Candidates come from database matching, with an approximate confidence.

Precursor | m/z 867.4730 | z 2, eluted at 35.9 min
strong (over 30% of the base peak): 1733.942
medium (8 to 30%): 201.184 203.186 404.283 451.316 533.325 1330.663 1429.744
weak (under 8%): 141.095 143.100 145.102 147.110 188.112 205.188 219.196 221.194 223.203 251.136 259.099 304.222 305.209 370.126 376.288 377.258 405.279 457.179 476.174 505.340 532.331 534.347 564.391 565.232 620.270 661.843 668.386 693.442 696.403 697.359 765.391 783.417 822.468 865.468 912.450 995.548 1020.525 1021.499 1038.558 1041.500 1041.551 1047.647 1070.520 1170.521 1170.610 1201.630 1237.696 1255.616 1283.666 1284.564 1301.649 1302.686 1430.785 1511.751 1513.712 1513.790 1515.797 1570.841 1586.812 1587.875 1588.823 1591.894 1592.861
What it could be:
  (+304.21)-VEYSEEELK(+304.21), 99%
PTMs: an iTRAQ 8-plex tag on the N-terminus and an iTRAQ 8-plex tag on K9; Elemental formula: C63[13C]14H124N16[15N]2O26; Monoisotopic mass: 1732.9345 Da; Mass error: -1.7 ppm; Matched intensity: 53%; Cleavages seen: 7 of 8; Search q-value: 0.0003; Protein match: X-ray repair cross-complementing protein 6 (XRCC6, P12956); Species: Homo sapiens
Annotation: cleaved tag at 305.209, a1 at 376.288, b1 at 404.283, y1 at 451.316, b2 at 533.325, a3 at 668.386, y3 at 693.442, b4 at 783.417, b5 at 912.450, y6 at 1038.558, b6 at 1041.500, y7 at 1201.630, y8 at 1330.663, p at 1733.942

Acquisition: The sample is from Homo sapiens. Conditions of this sample: strain: Calu-3; material: cells. The protein sample was treated with trypsin for digestion. Instrument used: TripleTOF 5600.